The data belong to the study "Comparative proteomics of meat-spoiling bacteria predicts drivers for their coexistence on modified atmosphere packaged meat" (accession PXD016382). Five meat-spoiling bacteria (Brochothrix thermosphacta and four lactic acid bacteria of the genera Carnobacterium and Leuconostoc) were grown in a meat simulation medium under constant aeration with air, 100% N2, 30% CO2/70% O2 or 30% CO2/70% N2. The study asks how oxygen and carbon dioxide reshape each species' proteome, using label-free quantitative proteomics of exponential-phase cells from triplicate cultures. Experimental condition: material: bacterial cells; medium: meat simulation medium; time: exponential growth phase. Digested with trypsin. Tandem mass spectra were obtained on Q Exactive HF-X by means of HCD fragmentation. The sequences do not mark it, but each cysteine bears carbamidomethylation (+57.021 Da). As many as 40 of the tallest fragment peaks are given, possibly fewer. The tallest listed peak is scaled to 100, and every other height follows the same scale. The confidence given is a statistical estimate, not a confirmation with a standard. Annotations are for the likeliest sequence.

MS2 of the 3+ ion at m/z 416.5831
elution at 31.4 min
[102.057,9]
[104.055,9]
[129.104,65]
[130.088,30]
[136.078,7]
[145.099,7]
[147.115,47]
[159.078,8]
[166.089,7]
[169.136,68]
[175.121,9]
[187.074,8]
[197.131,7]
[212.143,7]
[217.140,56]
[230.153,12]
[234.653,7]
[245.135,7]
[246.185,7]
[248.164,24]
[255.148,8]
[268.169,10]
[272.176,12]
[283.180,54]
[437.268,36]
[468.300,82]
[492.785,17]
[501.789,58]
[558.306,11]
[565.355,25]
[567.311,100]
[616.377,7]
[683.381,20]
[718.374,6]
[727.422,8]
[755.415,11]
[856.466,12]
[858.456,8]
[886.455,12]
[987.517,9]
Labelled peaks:
- 102.057: E immonium
- 159.078: a2+
- 175.121: y1+
- 187.074: b2+
- 234.653: y4++
- 255.148: y2-NH3+
- 268.169: int PVA
- 272.176: y2+
- 283.180: y5++
- 468.300: y4+
- 565.355: y5+
- 683.381: b7+
Matches:
#1 GETKPVAPPVPR, 90%
Monoisotopic mass: 1246.7034 Da
Error: +19.3 ppm
Neutral mass: 1246.727 Da
Residues whose order the peaks leave open: G1-E2, T3-A7, P9-V10